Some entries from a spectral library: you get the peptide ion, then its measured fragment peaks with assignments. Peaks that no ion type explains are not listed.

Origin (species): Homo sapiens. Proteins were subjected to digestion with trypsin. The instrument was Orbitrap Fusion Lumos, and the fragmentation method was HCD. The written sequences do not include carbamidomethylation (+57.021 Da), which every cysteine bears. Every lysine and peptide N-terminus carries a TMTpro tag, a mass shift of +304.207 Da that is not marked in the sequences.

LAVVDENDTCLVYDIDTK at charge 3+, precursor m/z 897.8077
#1 m=687.473 i=100.00 [b4]
#2 m=588.404 i=84.13 [b3]
#3 m=667.395 i=70.65 [y3]
#4 m=1058.570 i=67.45 [y6]
#5 m=552.368 i=54.73 [y2]
#6 m=802.500 i=48.87 [b5]
#7 m=895.507 i=46.26 [y5]
#8 m=451.320 i=44.66 [y1]
#9 m=931.543 i=41.19 [b6]
#10 m=780.479 i=29.73 [y4]
#11 m=1160.612 i=24.21 [b8]
#12 m=418.299 i=22.87 [b1]
#13 m=489.336 i=21.99 [b2]
#14 m=1157.637 i=20.21 [y7]
#15 m=1045.586 i=18.09 [b7]
#16 m=1261.661 i=16.87 [b9]
#17 m=474.147 i=15.41 [int(DEND)]
#18 m=1243.651 i=14.80 [b9-H2O]
#19 m=1421.691 i=12.84 [b10]
#20 m=305.214 i=10.83 [tag ion]
#21 m=136.076 i=10.08 [imm. Y]
#22 m=359.119 i=9.06 [int(DEN)]
#23 m=1040.559 i=9.04 [y6-H2O]
#24 m=245.077 i=8.86 [int(DE)]
#25 m=649.385 i=8.30 [y3-H2O]
#26 m=217.081 i=6.77 [int(DT)]
#27 m=279.097 i=6.39 [int(YD)]
#28 m=378.166 i=6.37 [int(VYD)]
#29 m=215.102 i=6.06 [int(VD)]
#30 m=1534.778 i=5.83 [b11]
#31 m=1270.721 i=5.18 [y8]
#32 m=344.145 i=4.82 [int(VDE)]
#33 m=877.496 i=4.36 [y5-H2O]
#34 m=314.171 i=4.10 [int(VVD)]
#35 m=1403.681 i=3.98 [b10-H2O]
#36 m=762.466 i=3.89 [y4-H2O]
#37 m=1393.696 i=3.84 [a10]
How sure: 99%

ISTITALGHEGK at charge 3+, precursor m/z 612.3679
#1 m=508.342 i=100.00 [y2]
#2 m=637.385 i=89.75 [y3]
#3 m=1061.652 i=60.60 [b8]
#4 m=831.465 i=58.11 [y5]
#5 m=110.071 i=54.83 [imm. H]
#6 m=891.547 i=54.05 [b6]
#7 m=387.726 i=47.73 [y4++]
#8 m=606.377 i=40.97 [b3]
#9 m=719.463 i=37.06 [b4]
#10 m=820.510 i=35.03 [b5]
#11 m=1004.631 i=30.88 [b7]
#12 m=416.236 i=26.61 [y5++]
#13 m=418.299 i=25.42 [b1]
#14 m=774.443 i=24.83 [y4]
#15 m=873.537 i=23.21 [b6-H2O]
#16 m=802.500 i=19.30 [b5-H2O]
#17 m=195.088 i=18.29 [int(GH)]
#18 m=664.381 i=16.13 [b10++]
#19 m=944.548 i=15.19 [y6]
#20 m=451.321 i=13.38 [y1]
#21 m=599.860 i=13.18 [b9++]
#22 m=1116.632 i=12.95 [y8]
#23 m=619.374 i=11.61 [y3-H2O]
#24 m=167.093 i=11.16 [int(GH-CO)]
#25 m=505.331 i=10.96 [b2]
#26 m=588.368 i=10.86 [b3-H2O]
#27 m=1015.586 i=10.35 [y7]
#28 m=472.778 i=9.68 [y6++]
#29 m=267.109 i=9.35 [int(HE)]
#30 m=324.130 i=8.96 [int(GHE)]
#31 m=305.215 i=8.51 [tag ion]
#32 m=709.402 i=7.51 [y11++]
#33 m=701.452 i=7.45 [b4-H2O]
#34 m=390.304 i=7.07 [a1]
#35 m=691.468 i=5.69 [a4]
#36 m=606.699 i=5.30 [p-NH3+++]
#37 m=508.296 i=5.29 [y7++]
#38 m=308.172 i=5.26 [int(LGH)]
#39 m=558.821 i=4.88 [y8++]
#40 m=1417.796 i=4.63 [y11]
#41 m=692.891 i=4.56 [b11++]
#42 m=239.114 i=4.51 [int(HE-CO)]
#43 m=863.553 i=4.37 [a6]
How sure: 99%

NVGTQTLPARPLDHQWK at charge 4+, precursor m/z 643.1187
#1 m=776.440 i=100.00 [y10++]
#2 m=834.474 i=73.97 [b13++]
#3 m=637.400 i=61.67 [y2]
#4 m=451.320 i=50.34 [y1]
#5 m=575.348 i=32.23 [b3]
#6 m=903.003 i=30.74 [b14++]
#7 m=676.395 i=27.91 [b4]
#8 m=419.257 i=26.64 [b1]
#9 m=804.450 i=23.01 [b5]
#10 m=883.505 i=20.41 [y12++]
#11 m=650.362 i=18.18 [int(PARPLD)]
#12 m=767.928 i=18.01 [y10-NH3++]
#13 m=518.326 i=17.61 [b2]
#14 m=887.489 i=17.26 [b6-H2O]
#15 m=905.501 i=17.14 [b6]
#16 m=444.249 i=16.55 [int(TQTL)]
#17 m=110.071 i=16.19 [imm. H]
#18 m=832.982 i=14.37 [y11++]
#19 m=902.516 i=14.22 [y4]
#20 m=638.863 i=13.35 [p-NH3++++]
#21 m=658.385 i=9.03 [b4-H2O]
#22 m=645.024 i=8.87 [b15+++]
#23 m=765.458 i=8.15 [y3]
#24 m=639.112 i=7.92 [p-NH3++++ M+1]
#25 m=1018.581 i=7.50 [b7]
#26 m=767.435 i=7.27 [y10-H2O++]
#27 m=1026.568 i=6.31 [y15++]
#28 m=947.534 i=6.16 [y13++]
#29 m=787.423 i=6.06 [b5-NH3]
#30 m=748.431 i=5.91 [y3-NH3]
#31 m=451.762 i=5.88 [y4++]
#32 m=893.998 i=5.59 [b14-H2O++]
#33 m=825.965 i=5.18 [b13-NH3++]
#34 m=517.963 i=4.89 [y10+++]
#35 m=671.891 i=4.16 [b10++]
#36 m=490.331 i=4.10 [a2]
#37 m=305.214 i=4.01 [tag ion]
#38 m=159.091 i=3.99 [imm. W]
#39 m=825.468 i=3.98 [b13-H2O++]
How sure: 99%

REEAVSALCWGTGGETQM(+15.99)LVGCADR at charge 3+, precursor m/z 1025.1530
#1 m=578.235 i=100.00 [y5]
#2 m=660.849 i=57.22 [b9++]
#3 m=524.292 i=47.30 [b7++]
#4 m=159.092 i=43.08 [imm. W]
#5 m=677.303 i=39.59 [y6]
#6 m=580.834 i=38.04 [b8++]
#7 m=175.119 i=37.17 [y1]
#8 m=1160.661 i=36.95 [b8]
#9 m=1504.689 i=31.31 [y15-CH4SO M+1]
#10 m=790.387 i=30.71 [y7]
#11 m=1047.576 i=27.48 [b7]
#12 m=1346.621 i=26.80 [y13-CH4SO M+1]
#13 m=1132.666 i=26.05 [a8]
#14 m=1503.688 i=25.34 [y15-CH4SO]
#15 m=1320.692 i=23.34 [b9]
#16 m=1102.530 i=22.33 [y10-CH4SO]
#17 m=1345.618 i=20.76 [y13-CH4SO]
#18 m=782.400 i=20.68 [b11++]
#19 m=488.773 i=19.28 [b6++]
#20 m=873.424 i=17.44 [y8-CH4SO]
#21 m=1292.698 i=15.71 [a9]
#22 m=833.425 i=14.84 [b12++ M+1]
#23 m=521.213 i=14.44 [y4]
#24 m=1410.619 i=13.35 [y13 M+1]
#25 m=937.422 i=13.02 [y8]
#26 m=361.183 i=12.79 [y3]
#27 m=754.389 i=12.72 [b10++ M+1]
#28 m=889.506 i=12.37 [b5]
#29 m=1288.596 i=12.04 [y12-CH4SO]
#30 m=1446.666 i=11.60 [y14-CH4SO]
#31 m=1019.580 i=10.80 [a7]
#32 m=1001.484 i=10.73 [y9-CH4SO]
#33 m=976.540 i=9.86 [b6]
#34 m=1409.617 i=9.64 [y13]
#35 m=290.146 i=9.15 [y2]
#36 m=753.890 i=9.13 [b10++]
#37 m=832.922 i=9.10 [b12++]
#38 m=1166.532 i=8.81 [y10]
How sure: 99%

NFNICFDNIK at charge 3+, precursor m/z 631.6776
#1 m=451.321 i=100.00 [y1]
#2 m=680.370 i=96.48 [b3]
#3 m=793.457 i=53.03 [b4]
#4 m=120.081 i=39.14 [imm. F]
#5 m=419.258 i=31.15 [b1]
#6 m=566.327 i=25.20 [b2]
#7 m=564.405 i=20.48 [y2]
#8 m=953.484 i=18.70 [b5]
#9 m=280.112 i=16.11 [int(CF-CO)]
#10 m=765.459 i=15.39 [a4]
#11 m=678.448 i=15.30 [y3]
#12 m=423.134 i=11.93 [int(CFD)]
#13 m=305.215 i=10.78 [tag ion]
#14 m=776.448 i=10.10 [y4-NH3]
#15 m=940.544 i=9.03 [y5]
#16 m=923.518 i=7.95 [y5-NH3]
#17 m=652.375 i=6.37 [a3]
#18 m=1083.547 i=5.84 [y6-NH3]
#19 m=262.119 i=5.58 [int(FN)]
#20 m=925.490 i=5.26 [a5]
#21 m=308.107 i=4.70 [int(CF)]
#22 m=377.146 i=4.68 [int(FDN)]
#23 m=263.103 i=4.66 [int(FD)]
#24 m=661.422 i=4.19 [y3-NH3]
#25 m=538.331 i=4.06 [a2]
#26 m=1329.622 i=3.18 [b8]
#27 m=1215.576 i=3.16 [b7]
#28 m=936.459 i=2.97 [b5-NH3]
#29 m=537.176 i=2.74 [int(CFDN)]
#30 m=235.108 i=2.43 [int(FD-CO)]
How sure: 99%

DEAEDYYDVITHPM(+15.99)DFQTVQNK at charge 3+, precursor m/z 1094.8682
#1 m=864.392 i=100.00 [b5]
#2 m=1305.546 i=84.74 [b8]
#3 m=693.423 i=63.64 [y3]
#4 m=1027.456 i=52.66 [b6]
#5 m=110.071 i=50.48 [imm. H]
#6 m=136.076 i=50.14 [imm. Y]
#7 m=1463.784 i=45.98 [y10-CH4SO]
#8 m=1405.618 i=42.70 [b9 M+1]
#9 m=565.364 i=41.25 [y2]
#10 m=1404.614 i=41.25 [b9]
#11 m=451.321 i=36.22 [y1]
#12 m=893.539 i=35.88 [y5]
#13 m=420.242 i=33.34 [b1]
#14 m=749.365 i=27.45 [b4]
#15 m=1518.702 i=27.02 [b10 M+1]
#16 m=792.491 i=25.00 [y4]
#17 m=1528.784 i=24.05 [y10 M+1]
#18 m=1517.699 i=21.58 [b10]
#19 m=1601.735 i=20.89 [b11-H2O M+1]
#20 m=549.285 i=18.60 [b2]
#21 m=1168.665 i=18.38 [y7]
#22 m=620.322 i=18.13 [b3]
#23 m=1190.518 i=17.35 [b7]
#24 m=1021.598 i=15.16 [y6]
#25 m=305.215 i=14.76 [tag ion]
#26 m=1527.783 i=14.33 [y10]
#27 m=732.897 i=13.84 [y10-CH4SO++ M+1]
#28 m=676.397 i=12.92 [y3-NH3]
#29 m=1283.693 i=12.67 [y8]
#30 m=732.397 i=12.58 [y10-CH4SO++]
#31 m=1600.731 i=12.36 [b11-H2O]
#32 m=1619.750 i=11.59 [b11 M+1]
#33 m=279.098 i=10.93 [int(DY)]
#34 m=442.161 i=10.90 [int(DYY)]
#35 m=1618.746 i=9.67 [b11]
#36 m=764.394 i=8.98 [y10++]
#37 m=360.122 i=8.94 [int(PM(+15.99)D)]
#38 m=878.406 i=8.40 [b12++]
How sure: 99%